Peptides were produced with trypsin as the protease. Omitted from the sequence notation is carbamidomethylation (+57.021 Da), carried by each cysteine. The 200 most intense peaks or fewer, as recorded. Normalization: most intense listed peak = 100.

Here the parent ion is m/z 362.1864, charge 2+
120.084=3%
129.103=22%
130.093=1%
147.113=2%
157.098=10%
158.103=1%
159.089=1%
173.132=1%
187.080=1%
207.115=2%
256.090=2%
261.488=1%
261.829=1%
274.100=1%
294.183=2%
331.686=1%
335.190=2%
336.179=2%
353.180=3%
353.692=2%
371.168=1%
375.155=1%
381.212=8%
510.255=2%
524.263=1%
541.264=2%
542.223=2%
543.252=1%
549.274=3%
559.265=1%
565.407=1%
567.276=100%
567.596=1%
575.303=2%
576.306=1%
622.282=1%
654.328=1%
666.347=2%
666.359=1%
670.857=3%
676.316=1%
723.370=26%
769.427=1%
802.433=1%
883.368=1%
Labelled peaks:
129.103 a2
147.113 y1
157.098 b2
158.103 b2 iso1
294.183 y2
353.180 precursor-H2O^2
381.212 y3
510.255 y4
567.276 y5
666.347 y6
723.370 precursor
Proposed sequence: GVGESFK - almost certain, 99%
Theoretical neutral mass: 722.3599 Da
Share of listed intensity explained: 81%
Bonds covered: 6 of 6
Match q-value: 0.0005
Measured neutral mass: 722.358 Da
Residues the ladder does not order: none